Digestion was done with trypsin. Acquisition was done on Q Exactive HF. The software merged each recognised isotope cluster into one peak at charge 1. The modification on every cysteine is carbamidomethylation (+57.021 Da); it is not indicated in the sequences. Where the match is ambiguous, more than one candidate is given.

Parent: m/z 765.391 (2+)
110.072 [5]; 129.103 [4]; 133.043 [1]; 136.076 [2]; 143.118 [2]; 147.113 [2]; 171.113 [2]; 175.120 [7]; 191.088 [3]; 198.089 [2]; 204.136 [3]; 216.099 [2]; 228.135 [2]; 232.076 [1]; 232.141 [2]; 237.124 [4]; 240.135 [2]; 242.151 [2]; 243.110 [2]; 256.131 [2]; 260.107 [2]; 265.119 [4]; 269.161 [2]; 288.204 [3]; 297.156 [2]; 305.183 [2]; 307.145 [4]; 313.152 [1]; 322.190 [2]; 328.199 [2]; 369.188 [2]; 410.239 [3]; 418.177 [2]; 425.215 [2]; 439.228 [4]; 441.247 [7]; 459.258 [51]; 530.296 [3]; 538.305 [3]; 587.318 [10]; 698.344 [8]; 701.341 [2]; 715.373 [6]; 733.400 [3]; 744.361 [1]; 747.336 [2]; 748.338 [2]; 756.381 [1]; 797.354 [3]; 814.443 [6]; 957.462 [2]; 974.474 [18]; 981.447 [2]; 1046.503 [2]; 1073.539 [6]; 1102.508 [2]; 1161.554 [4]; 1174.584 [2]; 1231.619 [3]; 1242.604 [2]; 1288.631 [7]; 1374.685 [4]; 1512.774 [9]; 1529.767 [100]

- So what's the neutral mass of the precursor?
  1528.767 Da, i.e. (m/z − 1.00728) × 2.

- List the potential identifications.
  AGIGGTVCVQGAPGTGK - near certain

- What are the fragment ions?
  y1 at 147.113 | y2 at 204.136 | y3 at 305.183 | y5 at 459.258 | y6 at 530.296 | y7 at 587.318 | y8 at 715.373 | y9 at 814.443 | y10 at 974.474 | y11 at 1073.539 | y12 at 1174.584 | y13 at 1231.619 | y14 at 1288.631 | b3 at 242.151 | y1-H2O at 129.103 | y5-H2O at 441.247 | y8-NH3 at 698.344 | y10-NH3 at 957.462 | b6-H2O at 439.228 | b7-H2O at 538.305 | parent-H2O++ at 756.381 | internal GI-CO at 143.118 | internal GI at 171.113 | internal GGT-H2O at 198.089 | internal GGT at 216.099 | internal VQ at 228.135 | internal PGT at 256.131 | internal VC at 260.107 | internal PGTG at 313.152 | internal GTVC at 418.177 | Imm-C(cam) at 133.043